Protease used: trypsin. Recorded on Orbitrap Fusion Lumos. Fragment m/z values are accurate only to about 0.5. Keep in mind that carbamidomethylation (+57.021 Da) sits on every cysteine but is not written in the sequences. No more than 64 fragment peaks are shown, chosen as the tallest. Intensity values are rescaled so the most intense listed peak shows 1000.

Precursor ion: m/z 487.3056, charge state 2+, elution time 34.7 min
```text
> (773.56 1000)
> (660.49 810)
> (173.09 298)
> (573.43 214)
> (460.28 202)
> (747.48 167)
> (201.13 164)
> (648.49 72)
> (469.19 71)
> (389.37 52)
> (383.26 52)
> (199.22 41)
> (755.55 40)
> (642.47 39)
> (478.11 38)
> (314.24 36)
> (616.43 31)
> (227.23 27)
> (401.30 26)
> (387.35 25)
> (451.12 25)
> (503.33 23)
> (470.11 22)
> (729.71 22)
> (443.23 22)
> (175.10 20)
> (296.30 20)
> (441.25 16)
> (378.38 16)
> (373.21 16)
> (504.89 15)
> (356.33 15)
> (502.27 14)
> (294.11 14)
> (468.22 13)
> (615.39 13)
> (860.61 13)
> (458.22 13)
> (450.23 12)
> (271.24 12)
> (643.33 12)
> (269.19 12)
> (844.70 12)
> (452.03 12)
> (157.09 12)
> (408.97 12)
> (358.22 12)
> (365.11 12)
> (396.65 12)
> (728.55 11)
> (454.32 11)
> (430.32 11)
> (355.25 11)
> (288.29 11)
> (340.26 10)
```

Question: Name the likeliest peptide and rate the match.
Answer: SIISLATIR (confidence 99%)

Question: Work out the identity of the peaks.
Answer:
y7: 773.56
y6: 660.49
a2: 173.09
y5: 573.43
y4: 460.28
b2: 201.13
y3: 389.37
b4-18: 383.26
y7-18: 755.55
y6-18: 642.47
b3: 314.24
b4: 401.30
y7(2+): 387.35
y4-17: 443.23
y1: 175.10
y6-18 13C: 643.33

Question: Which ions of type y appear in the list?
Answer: y1, y3, y4, y5, y6 and y7.